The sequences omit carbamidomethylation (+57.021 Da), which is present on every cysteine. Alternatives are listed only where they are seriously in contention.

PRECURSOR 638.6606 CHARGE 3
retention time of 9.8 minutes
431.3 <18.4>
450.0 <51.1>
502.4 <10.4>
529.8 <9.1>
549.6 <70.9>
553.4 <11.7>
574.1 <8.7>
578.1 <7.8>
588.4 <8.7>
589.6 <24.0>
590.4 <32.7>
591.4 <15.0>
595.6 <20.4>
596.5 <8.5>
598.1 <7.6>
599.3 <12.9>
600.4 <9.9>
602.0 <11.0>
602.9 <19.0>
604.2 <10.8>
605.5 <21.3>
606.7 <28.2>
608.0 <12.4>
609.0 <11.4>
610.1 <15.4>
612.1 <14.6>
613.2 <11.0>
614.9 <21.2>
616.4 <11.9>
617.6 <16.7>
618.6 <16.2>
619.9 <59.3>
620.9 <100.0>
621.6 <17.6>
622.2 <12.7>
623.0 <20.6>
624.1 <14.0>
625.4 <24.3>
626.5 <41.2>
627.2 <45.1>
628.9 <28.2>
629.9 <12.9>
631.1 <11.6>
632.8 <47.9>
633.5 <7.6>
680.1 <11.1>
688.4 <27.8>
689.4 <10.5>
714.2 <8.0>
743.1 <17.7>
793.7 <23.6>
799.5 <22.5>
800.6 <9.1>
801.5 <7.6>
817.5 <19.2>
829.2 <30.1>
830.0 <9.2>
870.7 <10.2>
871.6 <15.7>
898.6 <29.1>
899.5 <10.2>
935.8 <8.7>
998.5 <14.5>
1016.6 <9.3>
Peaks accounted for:
y5+	431.3
y6+	502.4
y8+	688.4
y10+	898.6
y10++	450.0
y12++	549.6
y17++	793.7
y18++	829.2
b8+	817.5
b10+	1016.6
b19++	870.7
y13-H2O++	598.1
b13-H2O++	633.5
prec-H2O+++	632.8
y8+ 13C	689.4
y10+ 13C	899.5
Sequence: EQATGSKDAKPLGEAGAAGR, probability 0.99
Formula: C78H132N26O30
Precursor mass error: -0.2 ppm
Intensity explained: 30%
Cleavages seen: 8 of 19
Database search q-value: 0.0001
Observed mass: 1912.960 Da

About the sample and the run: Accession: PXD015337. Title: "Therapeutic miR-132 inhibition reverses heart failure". organism=Rattus norvegicus. Neonatal rat cardiomyocytes were transfected with pre-miR-132 or a negative control miRNA to study how miR-132 overexpression changes the membrane proteome. The proteomic data support a larger study of antimiR-132 as a heart failure therapy. The sample: material: neonatal rat cardiomyocytes, membrane protein fraction. Digestion protease: trypsin. Acquisition was done on Orbitrap Fusion Lumos. Fragment tolerance: 0.5 m/z.